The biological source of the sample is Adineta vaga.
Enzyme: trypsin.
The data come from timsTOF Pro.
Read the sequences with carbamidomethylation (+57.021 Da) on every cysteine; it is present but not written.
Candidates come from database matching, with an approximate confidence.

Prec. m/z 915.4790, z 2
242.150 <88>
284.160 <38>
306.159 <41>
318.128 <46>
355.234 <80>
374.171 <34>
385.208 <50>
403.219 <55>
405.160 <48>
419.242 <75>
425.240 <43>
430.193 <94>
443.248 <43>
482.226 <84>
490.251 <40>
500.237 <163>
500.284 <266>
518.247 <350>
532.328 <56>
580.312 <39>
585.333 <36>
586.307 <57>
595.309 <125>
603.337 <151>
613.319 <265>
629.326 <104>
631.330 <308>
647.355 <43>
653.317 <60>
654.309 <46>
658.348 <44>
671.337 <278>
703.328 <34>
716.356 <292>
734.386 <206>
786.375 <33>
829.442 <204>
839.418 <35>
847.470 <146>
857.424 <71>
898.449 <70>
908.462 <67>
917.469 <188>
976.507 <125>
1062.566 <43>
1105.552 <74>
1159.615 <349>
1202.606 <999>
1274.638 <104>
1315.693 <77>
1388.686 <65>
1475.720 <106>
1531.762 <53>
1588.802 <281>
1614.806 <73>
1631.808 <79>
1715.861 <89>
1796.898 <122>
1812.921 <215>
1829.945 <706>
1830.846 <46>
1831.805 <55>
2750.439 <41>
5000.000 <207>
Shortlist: {"LQLSNDPSQLSDLLMR": "very strong, 99%"}
PTMs: none; Formula: C77H132N22O27S; Intensity explained: 34%; Backbone bonds with an ion: 12 of 15; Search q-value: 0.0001; Precursor neutral mass: 1828.943 Da; Order not fixed by the main ion series: L1-Q2, S8-Q9, M15-R16
What each peak is: b2 = 242.150, y2 = 306.159, b3 = 355.234, y3 = 419.242, b4-NH3 = 425.240, LSND internal = 430.193, y4 = 532.328, y10^2 = 580.312, y5 = 647.355, b6-NH3 = 654.309, b6 = 671.337, y6 = 734.386, y7 = 847.470, y9 = 1062.566, y10 = 1159.615, y11 = 1274.638, y12 = 1388.686, y13 = 1475.720, y14 = 1588.802, precursor = 1829.945